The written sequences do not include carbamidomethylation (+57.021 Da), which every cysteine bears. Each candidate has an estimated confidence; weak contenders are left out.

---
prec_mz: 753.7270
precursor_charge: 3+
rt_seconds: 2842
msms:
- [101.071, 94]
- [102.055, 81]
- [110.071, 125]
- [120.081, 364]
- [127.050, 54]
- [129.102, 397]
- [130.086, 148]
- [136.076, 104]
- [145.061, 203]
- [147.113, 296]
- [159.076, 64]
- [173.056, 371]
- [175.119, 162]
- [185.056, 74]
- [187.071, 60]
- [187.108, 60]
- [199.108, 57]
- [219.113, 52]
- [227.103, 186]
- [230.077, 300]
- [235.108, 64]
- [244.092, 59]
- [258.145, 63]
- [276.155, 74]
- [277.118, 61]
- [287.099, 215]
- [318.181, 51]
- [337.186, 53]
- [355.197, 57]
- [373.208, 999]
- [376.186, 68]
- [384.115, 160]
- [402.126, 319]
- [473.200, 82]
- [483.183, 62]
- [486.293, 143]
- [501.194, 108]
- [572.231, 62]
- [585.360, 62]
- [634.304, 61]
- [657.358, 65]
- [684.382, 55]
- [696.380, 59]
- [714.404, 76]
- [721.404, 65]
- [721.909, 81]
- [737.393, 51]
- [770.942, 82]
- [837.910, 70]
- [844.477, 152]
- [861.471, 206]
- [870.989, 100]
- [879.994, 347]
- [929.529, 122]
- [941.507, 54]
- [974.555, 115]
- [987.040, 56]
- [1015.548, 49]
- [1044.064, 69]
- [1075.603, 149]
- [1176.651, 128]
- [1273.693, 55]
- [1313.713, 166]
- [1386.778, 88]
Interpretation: DGGGDVAFVKHTTIFEVLPEK
Reliability: very strong
Modifications: none; Molecular formula: C103H159N25O32; Calculated mass: 2258.1583 Da
Peak labels: 373.208 y3+ | 129.102 y1-H2O+ | 173.056 b2+ | 120.081 imm. F | 879.994 y15++ | 402.126 b5+ | 230.077 b3+ | 147.113 y1+ | 287.099 b4+ | 861.471 y7+ | 145.061 a2+ | 227.103 int. PE | 1313.713 y11+ | 384.115 b5-H2O+ | 844.477 y14++ | 1075.603 y9+ | 130.086 y1-NH3+ | 486.293 y4+ | 1176.651 y10+ | 110.071 imm. H | 929.529 y16++ | 974.555 y8+ | 501.194 b6+ | 870.989 y15-H2O++ | 770.942 y13++ | 473.200 a6+ | 721.909 y12++ isotope | 102.055 imm. E | 714.404 y6+ | 276.155 y2+ | 837.910 b16++ | 1044.064 y19++ | 376.186 int. FEV | 657.358 y11++ | 721.404 y12++ | 258.145 y2-H2O+ | 572.231 b7+ | 585.360 y5+ | 483.183 b6-H2O+ | 277.118 int. FE | 634.304 b13-H2O++ | 187.108 y3++ | 696.380 y19+++ | 199.108 int. PE-CO | 355.197 y3-H2O+ | 987.040 y17++ | 219.113 int. AF | 318.181 int. VAF | 1015.548 y18++

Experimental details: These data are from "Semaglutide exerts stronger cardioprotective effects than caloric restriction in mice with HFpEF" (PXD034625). Species of origin: Mus musculus. Sample conditions: material: blood plasma. Proteolytic enzyme: trypsin. Peptide fragmentation: HCD.